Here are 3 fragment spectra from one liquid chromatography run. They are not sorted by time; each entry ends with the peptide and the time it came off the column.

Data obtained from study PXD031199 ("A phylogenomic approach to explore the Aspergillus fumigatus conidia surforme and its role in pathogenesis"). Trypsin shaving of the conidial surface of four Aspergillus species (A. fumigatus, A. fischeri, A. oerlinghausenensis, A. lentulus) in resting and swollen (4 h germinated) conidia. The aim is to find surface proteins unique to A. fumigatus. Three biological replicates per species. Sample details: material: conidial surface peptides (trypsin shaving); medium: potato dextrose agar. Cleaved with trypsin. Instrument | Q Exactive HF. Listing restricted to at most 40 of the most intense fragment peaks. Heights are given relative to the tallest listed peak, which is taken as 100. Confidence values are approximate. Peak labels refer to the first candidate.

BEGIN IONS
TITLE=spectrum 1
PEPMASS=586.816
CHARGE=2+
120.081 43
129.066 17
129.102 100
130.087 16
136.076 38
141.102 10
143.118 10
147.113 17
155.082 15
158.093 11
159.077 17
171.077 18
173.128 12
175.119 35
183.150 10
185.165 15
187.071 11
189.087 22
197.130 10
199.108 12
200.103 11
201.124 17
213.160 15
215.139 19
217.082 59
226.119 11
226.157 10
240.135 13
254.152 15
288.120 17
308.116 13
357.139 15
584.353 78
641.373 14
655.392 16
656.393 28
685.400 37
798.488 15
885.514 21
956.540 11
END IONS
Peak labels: 158.093: y1-17, 175.119: y1, 189.087: a2, 217.082: b2, 226.119: int(PGA), 288.120: b3, 357.139: b4-18, 584.353: y6, 685.400: y7, 798.488: y8, 885.514: y9, 956.540: y10
Candidate peptides:
  TDASLTPGAIAR (99%)
RT: 37.8 min

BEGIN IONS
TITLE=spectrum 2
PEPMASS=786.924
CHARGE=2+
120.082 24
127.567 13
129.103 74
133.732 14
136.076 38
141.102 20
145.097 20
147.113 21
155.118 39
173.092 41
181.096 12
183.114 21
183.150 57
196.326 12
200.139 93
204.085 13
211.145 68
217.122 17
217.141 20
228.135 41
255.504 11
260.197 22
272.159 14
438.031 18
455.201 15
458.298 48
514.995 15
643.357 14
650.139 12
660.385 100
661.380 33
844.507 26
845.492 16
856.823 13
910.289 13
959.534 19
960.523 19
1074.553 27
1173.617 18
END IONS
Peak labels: 120.082: imm. F, 145.097: a2, 173.092: b2, 272.159: b3, 643.357: y5-17, 660.385: y5, 844.507: y7, 959.534: y8, 1074.553: y9, 1173.617: y10
Candidate peptides:
  TAVQVDDAIPIRQF (99%)
RT: 55.7 min

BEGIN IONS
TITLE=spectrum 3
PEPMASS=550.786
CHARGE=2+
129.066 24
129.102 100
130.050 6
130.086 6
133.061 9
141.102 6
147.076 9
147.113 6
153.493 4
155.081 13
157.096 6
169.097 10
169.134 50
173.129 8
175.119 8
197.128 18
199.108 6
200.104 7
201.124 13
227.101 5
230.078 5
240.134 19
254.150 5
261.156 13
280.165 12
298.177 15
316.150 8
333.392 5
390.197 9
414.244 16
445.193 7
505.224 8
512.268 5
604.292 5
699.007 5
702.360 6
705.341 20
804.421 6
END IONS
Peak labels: 129.066: b2, 133.061: y1, 200.104: b3, 240.134: int(AAP), 261.156: y2, 280.165: int(PVT-18), 298.177: int(PVT), 316.150: int(TVD), 390.197: y3, 445.193: int(TVDE), 505.224: y4, 512.268: int(PVTVD), 604.292: y5, 705.341: y6, 804.421: y7
Candidate peptides:
  GAAPVTVDEKN (90%)
RT: 23.4 min